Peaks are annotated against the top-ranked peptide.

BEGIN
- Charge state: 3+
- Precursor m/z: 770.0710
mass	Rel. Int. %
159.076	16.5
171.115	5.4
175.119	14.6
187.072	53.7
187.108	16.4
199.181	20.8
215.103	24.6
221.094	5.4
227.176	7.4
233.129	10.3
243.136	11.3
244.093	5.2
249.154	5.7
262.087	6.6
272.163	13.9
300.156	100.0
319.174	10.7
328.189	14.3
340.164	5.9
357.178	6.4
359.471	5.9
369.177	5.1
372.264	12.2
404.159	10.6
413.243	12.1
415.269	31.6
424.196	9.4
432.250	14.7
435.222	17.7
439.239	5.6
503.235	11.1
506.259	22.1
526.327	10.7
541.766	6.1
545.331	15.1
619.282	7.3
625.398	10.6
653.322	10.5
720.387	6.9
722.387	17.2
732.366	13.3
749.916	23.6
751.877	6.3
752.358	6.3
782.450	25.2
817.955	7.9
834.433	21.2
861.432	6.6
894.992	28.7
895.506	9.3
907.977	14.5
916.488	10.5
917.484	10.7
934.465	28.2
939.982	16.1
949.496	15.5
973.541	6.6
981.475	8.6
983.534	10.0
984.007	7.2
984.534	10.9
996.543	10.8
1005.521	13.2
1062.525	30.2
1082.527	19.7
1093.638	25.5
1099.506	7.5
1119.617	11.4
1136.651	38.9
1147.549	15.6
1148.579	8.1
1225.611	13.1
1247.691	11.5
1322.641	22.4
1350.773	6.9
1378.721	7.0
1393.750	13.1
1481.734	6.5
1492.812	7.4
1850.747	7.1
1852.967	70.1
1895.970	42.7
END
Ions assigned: 159.076 = a2+; 187.072 = b2+; 262.087 = int GGM[+15.9949]; 272.163 = y4++; 300.156 = b3+; 357.178 = int VEQ; 413.243 = b4+; 415.269 = y3+; 782.450 = y7+; 817.955 = y15++; 939.982 = y18-NH3++; 1119.617 = y10-NH3+; 1136.651 = y10+; 1247.691 = y11-NH3+; 1393.750 = y12+; 1492.812 = y13+; 1895.970 = y18+
Likeliest peptide: GEILGGM[+15.9949]AAVEQPEKPAAQPK[+43.0058]K - 0.35; anything else - 0.65

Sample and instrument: Origin (species): Enterobacter cloacae. The digesting enzyme was trypsin. Measured on Q Exactive Plus. Note that fragments of known charge are reported as if singly charged.